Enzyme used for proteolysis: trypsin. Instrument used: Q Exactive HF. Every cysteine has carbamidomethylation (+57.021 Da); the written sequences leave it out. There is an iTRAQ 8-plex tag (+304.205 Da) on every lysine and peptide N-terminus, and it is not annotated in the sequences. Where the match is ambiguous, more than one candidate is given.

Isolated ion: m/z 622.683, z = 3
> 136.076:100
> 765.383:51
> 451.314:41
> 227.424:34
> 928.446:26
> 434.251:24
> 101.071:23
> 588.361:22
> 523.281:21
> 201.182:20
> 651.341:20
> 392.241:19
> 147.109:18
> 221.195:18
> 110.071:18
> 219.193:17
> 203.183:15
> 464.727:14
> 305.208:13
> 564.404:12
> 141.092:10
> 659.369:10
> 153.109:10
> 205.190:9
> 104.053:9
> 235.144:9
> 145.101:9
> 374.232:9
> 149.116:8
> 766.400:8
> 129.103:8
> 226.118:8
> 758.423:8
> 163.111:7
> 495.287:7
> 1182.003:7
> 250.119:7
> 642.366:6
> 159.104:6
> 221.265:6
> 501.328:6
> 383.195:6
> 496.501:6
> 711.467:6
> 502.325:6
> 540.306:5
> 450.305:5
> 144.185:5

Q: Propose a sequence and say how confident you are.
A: SMQNYVQFLK
Confidence: secure

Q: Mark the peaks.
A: 101.071: immonium Q; 104.053: immonium M; 136.076: immonium Y; 392.241: b1; 451.314: y1; 495.287: a2; 523.281: b2; 564.404: y2; 651.341: b3; 711.467: y3; 765.383: b4; 928.446: b5